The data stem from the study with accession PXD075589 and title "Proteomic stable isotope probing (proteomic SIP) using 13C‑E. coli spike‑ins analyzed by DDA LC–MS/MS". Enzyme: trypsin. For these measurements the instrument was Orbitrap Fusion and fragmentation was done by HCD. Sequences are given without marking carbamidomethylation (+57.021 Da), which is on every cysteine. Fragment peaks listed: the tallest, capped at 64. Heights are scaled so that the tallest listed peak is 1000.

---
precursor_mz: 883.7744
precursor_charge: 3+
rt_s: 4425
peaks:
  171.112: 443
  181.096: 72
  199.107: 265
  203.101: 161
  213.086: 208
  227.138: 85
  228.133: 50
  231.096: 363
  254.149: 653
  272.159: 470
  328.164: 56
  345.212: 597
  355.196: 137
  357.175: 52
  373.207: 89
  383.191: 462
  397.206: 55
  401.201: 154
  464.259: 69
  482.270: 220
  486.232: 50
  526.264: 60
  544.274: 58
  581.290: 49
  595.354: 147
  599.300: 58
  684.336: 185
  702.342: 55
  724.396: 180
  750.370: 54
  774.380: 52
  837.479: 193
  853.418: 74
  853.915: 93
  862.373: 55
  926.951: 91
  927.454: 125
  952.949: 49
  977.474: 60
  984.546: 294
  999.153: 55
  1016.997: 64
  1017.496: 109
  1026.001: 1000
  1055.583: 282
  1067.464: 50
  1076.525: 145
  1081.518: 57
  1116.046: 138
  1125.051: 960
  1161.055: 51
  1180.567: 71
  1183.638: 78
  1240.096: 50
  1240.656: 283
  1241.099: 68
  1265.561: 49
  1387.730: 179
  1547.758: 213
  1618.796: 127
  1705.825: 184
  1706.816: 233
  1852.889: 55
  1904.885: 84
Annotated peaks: 345.212: y3, 482.270: y4, 595.354: y5, 724.396: y6, 837.479: y7, 984.546: y8, 1055.583: y9, 1183.638: y10, 1240.656: y11, 1387.730: y12, 1547.758: y13, 774.380: y13²⁺, 1618.796: y14, 1705.825: y15, 853.418: y15²⁺, 1852.889: y16, 926.951: y16²⁺, 977.474: y17²⁺, 1026.001: y18²⁺, 1076.525: y19²⁺, 1125.051: y20²⁺, 1240.096: y22²⁺, 171.112: b2, 272.159: b3, 401.201: b4, 599.300: b6, 464.259: y4-H2O, 1016.997: y18-H2O²⁺, 1017.496: y18-NH3²⁺, 1116.046: y20-H2O²⁺, 1180.567: y21-H2O²⁺, 254.149: b3-H2O, 383.191: b4-H2O, 581.290: b6-H2O, 373.207: a4, 181.096: internal-PT-H2O, 199.107: internal-PT, 203.101: internal-TE-CO, 213.086: internal-TE-H2O, 231.096: internal-TE, 397.206: internal-PTPT, 544.274: internal-PTPTF, 853.915: y15²⁺ isotope, 927.454: y16²⁺ isotope, 1706.816: y15 isotope
Ranked matches:
* GITEPTPTFSACFGQAFLELHPTK, probability 99%
Formula: C121H181N29O36S
Bonds covered: 20 of 23
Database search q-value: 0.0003
Measured neutral mass: 2648.301 Da
Stretches of unproven order: G1-I2, P22-K24